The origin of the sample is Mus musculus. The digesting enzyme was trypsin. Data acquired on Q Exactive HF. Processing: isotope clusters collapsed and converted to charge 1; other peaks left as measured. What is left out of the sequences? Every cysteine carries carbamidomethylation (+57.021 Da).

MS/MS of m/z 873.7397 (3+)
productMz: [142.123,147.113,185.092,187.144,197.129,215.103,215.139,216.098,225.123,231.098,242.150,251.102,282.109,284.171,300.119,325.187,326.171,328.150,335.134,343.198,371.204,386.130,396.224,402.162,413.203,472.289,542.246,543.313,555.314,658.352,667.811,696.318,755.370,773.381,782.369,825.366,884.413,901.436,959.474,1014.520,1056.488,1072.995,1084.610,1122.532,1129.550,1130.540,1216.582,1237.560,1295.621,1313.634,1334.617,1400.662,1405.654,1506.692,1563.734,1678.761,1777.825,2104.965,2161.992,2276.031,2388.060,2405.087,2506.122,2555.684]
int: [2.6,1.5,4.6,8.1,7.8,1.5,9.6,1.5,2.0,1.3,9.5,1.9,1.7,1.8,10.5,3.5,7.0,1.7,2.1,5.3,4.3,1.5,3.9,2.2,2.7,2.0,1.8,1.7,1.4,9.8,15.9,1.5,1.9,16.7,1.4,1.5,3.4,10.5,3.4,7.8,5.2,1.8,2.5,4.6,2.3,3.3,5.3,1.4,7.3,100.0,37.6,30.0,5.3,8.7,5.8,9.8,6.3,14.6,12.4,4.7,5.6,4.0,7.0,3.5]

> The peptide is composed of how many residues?
It contains 24 residues.

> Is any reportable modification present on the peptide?
None to report.

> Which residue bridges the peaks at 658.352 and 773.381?
The residue mass of aspartate (D) is 115.027, which matches the gap of 115.029.

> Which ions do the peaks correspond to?
147.113 y1
284.171 y2
371.204 y3
658.352 y6
773.381 y7
901.436 y8
1014.520 y9
1129.550 y10
1216.582 y11
1313.634 y12
1400.662 y13
1563.734 y14
782.369 y14^2
1678.761 y15
1777.825 y16
2104.965 y19
2161.992 y20
2276.031 y21
2405.087 y22
2506.122 y23
215.139 b2
1056.488 b10
755.370 y7-H2O
884.413 y8-NH3
1295.621 y12-H2O
1072.995 y20-NH3^2
2388.060 y22-NH3
197.129 b2-H2O
326.171 b3-H2O
696.318 b7-NH3
825.366 b8-NH3
187.144 a2
185.092 internal SP
215.103 internal VD
231.098 internal TE
242.150 internal IQ
251.102 internal YS
282.109 internal PSD-H2O
300.119 internal PSD
328.150 internal PTE
402.162 internal TENG
413.203 internal PSDI
542.246 internal PTEVD

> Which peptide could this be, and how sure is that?
ITENGPTEVDYSPSDIQDSSLSHK (99%)

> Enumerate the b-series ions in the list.
b2 and b10.

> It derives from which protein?
Microtubule-associated protein 1B (Map1b, P14873), residues 1675 to 1698.